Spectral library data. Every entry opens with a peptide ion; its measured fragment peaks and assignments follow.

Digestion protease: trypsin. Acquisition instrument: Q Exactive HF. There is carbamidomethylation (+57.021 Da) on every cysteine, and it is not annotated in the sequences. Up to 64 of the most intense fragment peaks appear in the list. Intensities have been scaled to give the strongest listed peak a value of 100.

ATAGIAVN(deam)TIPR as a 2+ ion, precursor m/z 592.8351
(143.1173 8) = internal-GI-CO,(145.0965 7) = a2+,(155.0806 28) = b2-H2O+,(171.1121 12) = internal-GI,(173.0912 13) = b2+,(175.1179 26) = y1+,(197.1272 3),(213.1585 8),(226.1173 16) = b3-H2O+,(230.1123 6) = internal-TAG
(242.1485 22) = internal-AGI,(255.1433 14) = y2-NH3+,(272.1703 36) = y2+,(301.1482 35) = b4+,(313.1842 7) = internal-AGIA,(368.2271 3) = y3-NH3+,(386.2373 12),(396.2235 12) = b5-H2O+,(486.3010 81) = y4+,(600.3446 7)
(601.3254 49) = y5+,(700.3951 42) = y6+,(770.4500 26),(771.4319 100) = y7+,(884.5138 3) = y8+,(940.5499 11),(941.5355 30) = y9+,(1012.5837 19)
Chance of being right: 98%